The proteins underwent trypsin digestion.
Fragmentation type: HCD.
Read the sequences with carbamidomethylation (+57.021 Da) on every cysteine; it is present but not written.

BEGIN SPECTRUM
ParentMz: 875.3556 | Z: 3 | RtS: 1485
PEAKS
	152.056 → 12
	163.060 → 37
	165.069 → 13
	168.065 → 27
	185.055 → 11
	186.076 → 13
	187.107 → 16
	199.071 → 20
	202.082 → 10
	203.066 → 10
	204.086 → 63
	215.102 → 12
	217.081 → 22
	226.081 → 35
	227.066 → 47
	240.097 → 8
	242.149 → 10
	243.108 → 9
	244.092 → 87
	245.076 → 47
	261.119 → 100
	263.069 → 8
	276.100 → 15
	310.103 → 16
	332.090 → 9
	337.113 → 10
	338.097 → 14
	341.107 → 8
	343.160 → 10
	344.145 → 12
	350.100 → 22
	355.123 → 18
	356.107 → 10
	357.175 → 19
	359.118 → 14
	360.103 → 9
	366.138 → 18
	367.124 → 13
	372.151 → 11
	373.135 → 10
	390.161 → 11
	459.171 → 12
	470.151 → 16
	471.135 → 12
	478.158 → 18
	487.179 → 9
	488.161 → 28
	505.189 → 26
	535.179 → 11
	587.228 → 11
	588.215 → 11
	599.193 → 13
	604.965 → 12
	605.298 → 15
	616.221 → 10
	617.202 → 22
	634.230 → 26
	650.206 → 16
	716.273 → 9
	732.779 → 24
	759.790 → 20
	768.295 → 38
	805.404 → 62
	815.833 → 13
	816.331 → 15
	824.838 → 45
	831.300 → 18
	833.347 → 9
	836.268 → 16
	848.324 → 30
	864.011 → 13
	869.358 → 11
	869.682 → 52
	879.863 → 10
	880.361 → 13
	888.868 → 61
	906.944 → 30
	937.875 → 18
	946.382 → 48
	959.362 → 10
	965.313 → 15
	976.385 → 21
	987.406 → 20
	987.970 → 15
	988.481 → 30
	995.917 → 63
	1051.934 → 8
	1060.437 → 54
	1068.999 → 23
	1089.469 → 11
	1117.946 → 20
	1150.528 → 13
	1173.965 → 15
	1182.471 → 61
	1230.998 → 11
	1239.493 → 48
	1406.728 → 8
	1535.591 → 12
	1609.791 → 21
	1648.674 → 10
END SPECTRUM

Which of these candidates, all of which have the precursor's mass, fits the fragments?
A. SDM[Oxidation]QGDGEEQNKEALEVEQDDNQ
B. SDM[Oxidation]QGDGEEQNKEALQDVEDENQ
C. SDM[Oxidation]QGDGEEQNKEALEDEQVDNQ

The answer is B, SDM[Oxidation]QGDGEEQNKEALQDVEDENQ. b and y ions with a match: 17 for A, 26 for B and 17 for C.

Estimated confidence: very strong, 99%
Peak annotations:
ion	m/z
b2-H2O	185.055
internal-DV-CO	187.107
b2	203.066
internal-DV	215.102
internal-ED-CO	217.081
internal-ED-H2O	227.066
internal-LQ	242.149
y2-H2O	243.108
y2-NH3	244.092
internal-ED	245.076
y2	261.119
internal-DM[Oxidation]	263.069
internal-M[Oxidation]Q	276.100
b3-H2O	332.090
internal-DEN-H2O	341.107
internal-QDV	343.160
internal-DVE	344.145
b3	350.100
internal-LQD	357.175
internal-DEN	359.118
y3-H2O	372.151
y3-NH3	373.135
y3	390.161
internal-DVED	459.171
b4	478.158
y4-H2O	487.179
y4-NH3	488.161
y4	505.189
b5	535.179
y5-H2O	616.221
y5-NH3	617.202
y5	634.230
b6	650.206
y6-NH3	716.273
b13^2	732.779
b14-NH3^2	759.790
b14^2	768.295
b15-H2O^2	815.833
b15-NH3^2	816.331
b15^2	824.838
y7-NH3	831.300
b8	836.268
y7	848.324
prec-H2O^3	869.358
prec-NH3^3	869.682
b16-H2O^2	879.863
b16-NH3^2	880.361
b16^2	888.868
b17-NH3^2	937.875
b17^2	946.382
y8-NH3	959.362
b9	965.313
y8	976.385
b18-NH3^2	987.406
b18^2	995.917
b19^2	1060.437
y9	1089.469
b20^2	1117.946
b21-NH3^2	1173.965
b21^2	1182.471
b22^2	1239.493
b14	1535.591
b15	1648.674